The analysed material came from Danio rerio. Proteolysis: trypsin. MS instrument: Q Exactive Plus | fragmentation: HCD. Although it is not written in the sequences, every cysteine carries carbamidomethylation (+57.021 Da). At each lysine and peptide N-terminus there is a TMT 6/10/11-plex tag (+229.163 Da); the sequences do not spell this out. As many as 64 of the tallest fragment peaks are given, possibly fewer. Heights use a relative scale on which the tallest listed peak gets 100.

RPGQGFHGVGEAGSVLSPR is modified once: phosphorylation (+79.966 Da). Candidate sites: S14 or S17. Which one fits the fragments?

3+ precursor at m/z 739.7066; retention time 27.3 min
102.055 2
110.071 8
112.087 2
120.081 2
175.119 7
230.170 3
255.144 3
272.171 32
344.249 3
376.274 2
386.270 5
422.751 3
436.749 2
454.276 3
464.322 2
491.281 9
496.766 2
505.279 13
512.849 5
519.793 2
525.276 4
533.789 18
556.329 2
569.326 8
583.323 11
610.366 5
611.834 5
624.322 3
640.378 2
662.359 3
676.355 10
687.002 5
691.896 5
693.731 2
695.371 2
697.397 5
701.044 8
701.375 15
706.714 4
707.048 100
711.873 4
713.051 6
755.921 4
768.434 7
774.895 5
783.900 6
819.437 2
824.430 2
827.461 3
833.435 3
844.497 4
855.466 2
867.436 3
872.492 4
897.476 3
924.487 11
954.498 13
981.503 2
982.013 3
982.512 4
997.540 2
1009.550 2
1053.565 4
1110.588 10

The modification is located at S17, i.e. RPGQGFHGVGEAGSVLS[+79.9663]PR. Evidence: b14²⁺ at 783.900 and b15²⁺ at 833.435. Fits S17. Does not fit S14.

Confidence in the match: probable, 95%
Fragment assignments:
* 707.05 = parent-H3PO4³⁺
* 272.17 = y2
* 533.79 = b8²⁺
* 954.50 = y10-H3PO4
* 505.28 = b7²⁺
* 583.32 = b9²⁺
* 924.49 = b17-H3PO4²⁺
* 676.36 = b11²⁺
* 1110.59 = y12-H3PO4
* 110.07 = imm(H)
* 175.12 = y1
* 768.43 = y8-H3PO4
* 783.90 = b14²⁺
* 697.40 = y7-H3PO4
* 386.27 = b1
* 774.90 = b14-H2O²⁺
* 611.83 = b10²⁺
* 872.49 = b6
* 711.87 = b12²⁺
* 844.50 = a6
* 525.28 = b8-NH3²⁺
* 1053.57 = y11-H3PO4
* 230.17 = intact tag
* 833.44 = b15²⁺
* 867.44 = y18-H3PO4²⁺
* 454.28 = y4-H3PO4
* 897.48 = y9-H3PO4
* 255.14 = y2-NH3
* 624.32 = y13-H3PO4²⁺
* 436.75 = b6²⁺
* 1009.55 = b7
* 120.08 = imm(F)
* 855.47 = b6-NH3
* 824.43 = b15-H2O²⁺
* 496.77 = b7-NH3²⁺
* 112.09 = imm(R-NH3)
* 102.06 = imm(E)
* 640.38 = y6-H3PO4